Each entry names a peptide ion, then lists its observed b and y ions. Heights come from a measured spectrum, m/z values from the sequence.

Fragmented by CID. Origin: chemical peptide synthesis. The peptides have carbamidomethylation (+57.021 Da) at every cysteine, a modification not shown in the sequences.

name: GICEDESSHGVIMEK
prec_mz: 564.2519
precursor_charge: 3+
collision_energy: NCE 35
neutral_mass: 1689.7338
mass_to_charge: [171.113, 204.102, 260.644, 276.155, 310.178, 331.143, 407.196, 407.218, 450.734, 460.186, 494.250, 508.193, 520.280, 575.213, 586.238, 616.285, 619.348, 642.780, 676.370, 680.806, 704.256, 760.821, 772.821, 791.288, 813.429, 817.363, 878.320, 900.461, 987.493, 1015.379, 1116.535, 1171.468, 1231.562, 1284.552]
intensity: [2, 1, 1, 1, 1, 4, 1, 1, 1, 1, 2, 16, 2, 1, 1, 7, 1, 1, 1, 24, 1, 100, 1, 1, 1, 1, 1, 1, 1, 1, 1, 1, 1, 1]
ion: ["b2", "y3 2+", "y4 2+", "y2", "y5 2+", "b3", "y3", "y7 2+", "y8 2+", "b4", "y9 2+", "b9 2+", "y4", "b5", "b11 2+", "y11 2+", "y5", "b12 2+", "y6", "y12 2+", "b6", "y13 2+", "b14 2+", "b7", "y7", "y14 2+", "b8", "y8", "y9", "b9", "y10", "b11", "y11", "b12"]

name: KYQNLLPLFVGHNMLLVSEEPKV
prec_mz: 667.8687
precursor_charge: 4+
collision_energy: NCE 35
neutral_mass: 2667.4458
mass_to_charge: [246.181, 292.166, 301.163, 324.179, 343.234, 344.679, 380.721, 394.213, 420.224, 429.248, 465.915, 472.277, 507.298, 534.267, 552.629, 559.324, 572.818, 590.324, 601.319, 604.662, 628.018, 629.839, 637.013, 637.369, 647.351, 661.041, 674.708, 688.351, 698.369, 712.403, 726.879, 733.066, 750.417, 760.435, 762.920, 776.414, 787.420, 808.431, 828.440, 847.458, 849.948, 851.130, 857.488, 884.982, 900.504, 906.490, 941.524, 955.016, 970.572, 991.058, 1011.558, 1013.588, 1034.574, 1099.096, 1117.641, 1144.628, 1163.617, 1216.709, 1258.671, 1270.683, 1273.730, 1395.730, 1410.789]
intensity: [3, 2, 2, 4, 9, 6, 3, 9, 2, 4, 5, 10, 4, 6, 18, 11, 10, 24, 33, 16, 51, 11, 36, 36, 37, 3, 2, 49, 4, 3, 10, 7, 4, 15, 11, 19, 25, 8, 24, 5, 6, 23, 8, 78, 16, 4, 100, 24, 3, 32, 2, 1, 4, 1, 2, 1, 6, 1, 1, 1, 1, 1, 1]
ion: ["y2", "b2", "y5 2+", "b5 2+", "y3", "y6 2+", "b6 2+", "y7 2+", "b3", "b7 2+", "y12 3+", "y4", "y9 2+", "b4", "b14 3+", "b9 2+", "y10 2+", "b15 3+", "y5", "y16 3+", "b16 3+", "y11 2+", "y17 3+", "b11 2+", "b5", "b17 3+", "y18 3+", "y6", "y12 2+", "y19 3+", "y13 2+", "b19 3+", "y20 3+", "b6", "b13 2+", "y14 2+", "y7", "b21 3+", "b14 2+", "y22 3+", "y15 2+", "b22 3+", "b7", "b15 2+", "y8", "y16 2+", "b16 2+", "y17 2+", "b8", "b17 2+", "y18 2+", "y9", "b18 2+", "b19 2+", "b9", "y10", "b20 2+", "b10", "y11", "y22 2+", "b11", "y12", "b12"]

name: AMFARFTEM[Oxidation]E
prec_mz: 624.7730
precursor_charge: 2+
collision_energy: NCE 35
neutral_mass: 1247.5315
mass_to_charge: [203.085, 289.149, 295.096, 350.153, 413.207, 421.190, 424.138, 450.200, 477.729, 523.734, 525.186, 551.246, 577.292, 589.254, 672.255, 724.360, 825.408, 828.356, 899.393, 954.450, 1046.461, 1101.486, 1177.502]
intensity: [7, 1, 30, 8, 1, 6, 20, 7, 3, 54, 18, 100, 24, 5, 22, 21, 47, 15, 25, 64, 32, 22, 1]
ion: ["b2", "b5 2+", "y2", "b3", "b7 2+", "b4", "y3", "y7 2+", "b8 2+", "y8 2+", "y4", "b9 2+", "b5", "y9 2+", "y5", "b6", "b7", "y6", "y7", "b8", "y8", "b9", "y9"]

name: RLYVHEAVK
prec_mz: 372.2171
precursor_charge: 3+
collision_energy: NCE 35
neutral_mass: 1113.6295
mass_to_charge: [147.113, 217.132, 246.181, 270.192, 292.164, 317.218, 335.195, 341.698, 399.716, 423.229, 433.256, 435.235, 446.261, 479.771, 484.769, 532.324, 583.320, 669.383, 682.388, 798.426, 845.452, 869.463, 958.536]
intensity: [9, 1, 2, 1, 17, 10, 20, 2, 31, 1, 11, 100, 23, 1, 22, 28, 9, 3, 1, 1, 1, 1, 1]
ion: ["y1", "b3 2+", "y2", "b2", "y5 2+", "y3", "b5 2+", "y6 2+", "b6 2+", "y7 2+", "b3", "b7 2+", "y4", "y8 2+", "b8 2+", "b4", "y5", "b5", "y6", "b6", "y7", "b7", "y8"]

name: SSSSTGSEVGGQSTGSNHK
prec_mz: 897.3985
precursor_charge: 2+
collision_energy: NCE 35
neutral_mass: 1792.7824
mass_to_charge: [349.135, 542.268, 643.316, 723.279, 723.334, 730.348, 766.850, 824.346, 879.369, 915.428, 936.391, 972.449, 1064.449, 1071.518, 1151.481, 1287.592, 1309.550, 1344.614, 1445.661, 1510.625, 1647.684]
intensity: [6, 12, 3, 22, 22, 12, 51, 7, 75, 24, 9, 100, 9, 84, 15, 20, 17, 5, 20, 19, 3]
ion: ["b4", "y5", "y6", "b8", "y15 2+", "y7", "y16 2+", "b18 2+", "b10", "y9", "b11", "y10", "b12", "y11", "b13", "y13", "b15", "y14", "y15", "b17", "b18"]

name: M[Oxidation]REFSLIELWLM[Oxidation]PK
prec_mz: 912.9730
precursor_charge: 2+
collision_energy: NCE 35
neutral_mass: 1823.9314
mass_to_charge: [304.144, 391.201, 433.186, 447.231, 504.285, 511.752, 523.291, 568.294, 580.255, 623.349, 661.334, 667.287, 690.364, 717.876, 761.405, 780.371, 791.394, 803.448, 839.455, 839.920, 893.455, 932.491, 1022.498, 1045.575, 1135.582, 1158.659, 1245.691, 1321.661, 1392.760, 1434.745, 1521.802, 1581.780, 1677.903]
intensity: [5, 34, 15, 9, 27, 10, 8, 20, 10, 6, 31, 12, 47, 23, 5, 21, 25, 53, 28, 28, 48, 27, 80, 18, 89, 16, 5, 48, 14, 73, 15, 100, 1]
ion: ["b2", "y3", "b3", "b7 2+", "y4", "b8 2+", "y8 2+", "b9 2+", "b4", "y10 2+", "b10 2+", "b5", "y5", "b11 2+", "y12 2+", "b6", "b12 2+", "y6", "y13 2+", "b13 2+", "b7", "y7", "b8", "y8", "b9", "y9", "y10", "b10", "y11", "b11", "y12", "b12", "y13"]

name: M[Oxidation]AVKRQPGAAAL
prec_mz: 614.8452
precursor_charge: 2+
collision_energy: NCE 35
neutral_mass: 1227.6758
mass_to_charge: [203.139, 219.080, 274.176, 318.148, 345.213, 365.705, 392.227, 402.235, 414.231, 442.742, 446.243, 456.275, 478.261, 499.287, 505.809, 513.779, 549.298, 602.344, 627.346, 730.403, 783.447, 827.456, 884.477, 911.542, 955.514, 1010.611, 1026.551, 1081.648, 1097.588]
intensity: [1, 15, 1, 17, 1, 1, 1, 1, 2, 2, 12, 7, 15, 35, 21, 39, 100, 6, 1, 24, 21, 2, 2, 20, 3, 8, 1, 1, 1]
ion: ["y2", "b2", "y3", "b3", "y4", "b6 2+", "y8 2+", "y5", "b7 2+", "b8 2+", "b4", "y9 2+", "b9 2+", "y6", "y10 2+", "b10 2+", "b11 2+", "b5", "y7", "b6", "y8", "b7", "b8", "y9", "b9", "y10", "b10", "y11", "b11"]

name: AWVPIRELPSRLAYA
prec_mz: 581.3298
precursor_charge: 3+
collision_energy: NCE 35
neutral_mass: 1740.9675
mass_to_charge: [253.118, 258.124, 297.174, 324.155, 357.192, 362.219, 389.216, 426.740, 437.239, 454.245, 483.282, 510.280, 567.329, 575.324, 588.330, 593.341, 644.872, 653.375, 680.373, 693.399, 723.430, 742.933, 745.436, 777.425, 826.967, 852.473, 890.509, 965.557, 1019.552, 1062.609]
intensity: [3, 17, 1, 1, 10, 1, 10, 1, 1, 2, 28, 5, 5, 2, 1, 1, 1, 1, 2, 100, 1, 61, 22, 28, 15, 1, 3, 4, 1, 1]
ion: ["y2", "b2", "y5 2+", "y3", "b3", "b6 2+", "y7 2+", "b7 2+", "y4", "b4", "b8 2+", "y9 2+", "b5", "b10 2+", "y10 2+", "y5", "y11 2+", "b11 2+", "y6", "y12 2+", "b6", "y13 2+", "b13 2+", "y7", "b14 2+", "b7", "y8", "b8", "y9", "b9"]

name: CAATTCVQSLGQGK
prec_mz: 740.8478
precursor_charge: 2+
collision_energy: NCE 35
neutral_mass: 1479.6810
mass_to_charge: [232.075, 303.112, 332.193, 359.198, 389.214, 404.160, 502.298, 505.208, 539.271, 589.330, 625.314, 660.832, 665.238, 717.389, 764.307, 816.457, 892.365, 976.488, 979.397, 1077.536, 1092.481, 1149.503, 1178.583, 1249.620, 1277.561, 1320.658, 1334.583]
intensity: [12, 45, 8, 3, 65, 15, 25, 9, 6, 90, 14, 3, 8, 61, 11, 42, 28, 90, 10, 100, 25, 8, 81, 54, 23, 1, 6]
ion: ["b2", "b3", "y3", "y7 2+", "y4", "b4", "y5", "b5", "y10 2+", "y6", "y12 2+", "y13 2+", "b6", "y7", "b7", "y8", "b8", "y9", "b9", "y10", "b10", "b11", "y11", "y12", "b12", "y13", "b13"]

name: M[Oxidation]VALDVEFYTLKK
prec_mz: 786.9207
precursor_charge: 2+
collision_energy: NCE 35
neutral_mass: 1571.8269
mass_to_charge: [247.111, 275.208, 318.148, 388.292, 400.239, 431.232, 489.340, 514.295, 546.259, 571.808, 628.350, 645.328, 652.403, 663.869, 713.403, 713.868, 774.370, 799.471, 921.439, 928.514, 1027.582, 1084.502, 1142.609, 1185.550, 1255.693, 1298.634, 1326.730, 1425.799, 1426.729]
intensity: [15, 5, 51, 5, 1, 9, 16, 3, 22, 3, 9, 10, 18, 55, 6, 6, 10, 32, 8, 56, 61, 8, 100, 4, 68, 6, 68, 3, 3]
ion: ["b2", "y2", "b3", "y3", "y6 2+", "b4", "y4", "y8 2+", "b5", "y9 2+", "y10 2+", "b6", "y5", "y11 2+", "y12 2+", "b12 2+", "b7", "y6", "b8", "y7", "y8", "b9", "y9", "b10", "y10", "b11", "y11", "y12", "b12"]

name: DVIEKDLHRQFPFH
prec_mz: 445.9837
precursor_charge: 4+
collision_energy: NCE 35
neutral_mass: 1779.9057
mass_to_charge: [152.076, 156.077, 200.603, 215.103, 274.137, 293.166, 303.145, 323.500, 328.187, 338.166, 350.679, 361.195, 369.537, 400.198, 407.221, 412.223, 416.217, 442.235, 457.229, 461.246, 475.751, 484.746, 485.249, 493.597, 522.944, 541.288, 542.619, 547.266, 553.801, 555.967, 585.324, 598.802, 617.831, 662.849, 675.325, 691.365, 700.351, 727.370, 783.912, 813.425, 813.435, 831.426, 968.485, 1081.569, 1196.596]
intensity: [1, 1, 1, 3, 1, 1, 1, 1, 1, 1, 1, 37, 1, 1, 1, 1, 1, 1, 1, 1, 1, 4, 4, 1, 100, 2, 1, 1, 1, 1, 1, 2, 1, 2, 1, 1, 6, 1, 1, 1, 1, 1, 1, 1, 1]
ion: ["y2 2+", "y1", "y3 2+", "b2", "y4 2+", "b5 2+", "y2", "y7 3+", "b3", "y5 2+", "b6 2+", "y8 3+", "b9 3+", "y3", "b7 2+", "b10 3+", "y6 2+", "y10 3+", "b4", "b11 3+", "b8 2+", "y7 2+", "y11 3+", "b12 3+", "y12 3+", "y8 2+", "b13 3+", "y4", "b9 2+", "y13 3+", "b5", "y9 2+", "b10 2+", "y10 2+", "y5", "b11 2+", "b6", "y11 2+", "y12 2+", "b13 2+", "b7", "y6", "y7", "y8", "y9"]

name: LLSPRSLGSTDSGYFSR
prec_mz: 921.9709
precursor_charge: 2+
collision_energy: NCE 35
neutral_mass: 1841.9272
mass_to_charge: [262.151, 314.207, 409.219, 411.260, 456.269, 466.709, 510.225, 538.736, 564.306, 567.361, 572.283, 595.278, 607.822, 629.304, 636.333, 638.794, 654.393, 716.336, 765.371, 767.477, 791.399, 808.887, 824.499, 831.363, 834.915, 865.429, 911.531, 932.411, 1012.579, 1019.443, 1076.464, 1127.605, 1189.548, 1214.638, 1271.659, 1276.580, 1432.682, 1434.722, 1529.734, 1581.791, 1616.766, 1668.823]
intensity: [1, 1, 2, 1, 1, 1, 1, 1, 1, 4, 2, 1, 1, 3, 1, 1, 3, 100, 11, 2, 5, 5, 3, 7, 2, 4, 2, 2, 2, 4, 11, 98, 7, 3, 3, 13, 1, 3, 1, 3, 1, 4]
ion: ["y2", "b3", "y3", "b4", "b9 2+", "y8 2+", "y9 2+", "y10 2+", "b11 2+", "b5", "y4", "y11 2+", "b12 2+", "y5", "b13 2+", "y12 2+", "b6", "y6", "y14 2+", "b7", "b15 2+", "y15 2+", "b8", "y7", "b16 2+", "y16 2+", "b9", "y8", "b10", "y9", "y10", "b11", "y11", "b12", "b13", "y12", "y13", "b14", "y14", "b15", "y15", "b16"]

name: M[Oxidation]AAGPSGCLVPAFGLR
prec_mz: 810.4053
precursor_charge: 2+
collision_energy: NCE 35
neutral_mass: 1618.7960
mass_to_charge: [288.203, 290.117, 345.224, 347.138, 444.191, 492.293, 516.787, 531.223, 545.297, 563.330, 588.245, 637.340, 660.383, 665.850, 701.369, 736.888, 748.275, 759.451, 861.359, 872.535, 960.428, 1032.566, 1057.480, 1089.587, 1128.518, 1176.619, 1273.672, 1275.586, 1330.694, 1332.608, 1401.731, 1445.692, 1472.768]
intensity: [1, 2, 5, 1, 1, 3, 1, 2, 1, 1, 1, 6, 100, 10, 17, 1, 2, 10, 5, 4, 54, 4, 1, 8, 2, 1, 10, 7, 11, 1, 3, 3, 1]
ion: ["y2", "b3", "y3", "b4", "b5", "y4", "y9 2+", "b6", "y10 2+", "y5", "b7", "y12 2+", "y6", "y13 2+", "y14 2+", "y15 2+", "b8", "y7", "b9", "y8", "b10", "y9", "b11", "y10", "b12", "y11", "y12", "b13", "y13", "b14", "y14", "b15", "y15"]

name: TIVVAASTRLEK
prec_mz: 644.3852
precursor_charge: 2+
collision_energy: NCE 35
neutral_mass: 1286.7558
mass_to_charge: [215.139, 276.155, 314.207, 367.214, 389.239, 413.276, 438.251, 450.269, 484.313, 487.785, 537.319, 545.341, 555.350, 571.332, 593.861, 646.388, 733.420, 743.430, 804.457, 875.495, 899.531, 974.563, 1012.615, 1073.631, 1141.658, 1186.715]
intensity: [22, 4, 28, 5, 7, 10, 12, 1, 8, 22, 100, 13, 8, 5, 4, 1, 57, 1, 57, 74, 10, 46, 12, 23, 26, 1]
ion: ["b2", "y2", "b3", "y6 2+", "y3", "b4", "y8 2+", "b9 2+", "b5", "y9 2+", "y10 2+", "y4", "b6", "b11 2+", "y11 2+", "y5", "y6", "b8", "y7", "y8", "b9", "y9", "b10", "y10", "b11", "y11"]